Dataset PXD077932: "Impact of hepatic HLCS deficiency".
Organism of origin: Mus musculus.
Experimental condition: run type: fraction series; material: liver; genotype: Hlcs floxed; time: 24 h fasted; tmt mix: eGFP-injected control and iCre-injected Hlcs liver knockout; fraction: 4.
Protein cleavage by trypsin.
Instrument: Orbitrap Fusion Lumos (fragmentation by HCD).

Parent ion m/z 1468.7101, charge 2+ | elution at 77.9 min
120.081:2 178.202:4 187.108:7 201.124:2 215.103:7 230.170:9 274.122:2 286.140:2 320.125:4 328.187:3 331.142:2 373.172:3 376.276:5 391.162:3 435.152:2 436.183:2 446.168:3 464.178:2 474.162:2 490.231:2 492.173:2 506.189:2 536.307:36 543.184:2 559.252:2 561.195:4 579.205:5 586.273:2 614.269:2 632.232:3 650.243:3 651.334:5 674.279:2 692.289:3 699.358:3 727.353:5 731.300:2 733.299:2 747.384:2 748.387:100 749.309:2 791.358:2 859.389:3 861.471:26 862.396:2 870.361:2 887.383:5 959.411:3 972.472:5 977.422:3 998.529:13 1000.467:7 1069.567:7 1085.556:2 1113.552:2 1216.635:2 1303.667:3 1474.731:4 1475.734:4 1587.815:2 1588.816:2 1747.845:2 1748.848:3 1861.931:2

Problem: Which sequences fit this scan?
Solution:
1. DVLSGDGFDAVIC(+57.02)LGNSFAHLPDC(+57.02)K(+229.16) 98%

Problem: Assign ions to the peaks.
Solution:
120.08: imm. F
187.11: a2
201.12: internal LS
215.10: b2
230.17: intact tag
274.12: internal IC(+57.02)
286.14: internal DAV
320.13: internal DGF
328.19: b3
331.14: internal C(+57.02)LG
373.17: internal LSGD
376.28: y1
391.16: internal GFDA
435.15: internal DGFD
536.31: y2
651.33: y3
748.39: y4
791.36: b8
861.47: y5
959.41: b10-H2O
977.42: b10
998.53: y6
1069.57: y7
1216.64: y8
1303.67: y9
1474.73: y11
1475.73: y11 M+1
1587.82: y12
1588.82: y12 M+1
1747.85: y13
1748.85: y13 M+1

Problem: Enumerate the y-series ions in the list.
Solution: y1, y2, y3, y4, y5, y6, y7, y8, y9, y11, y12 and y13.

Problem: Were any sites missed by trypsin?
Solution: There are none.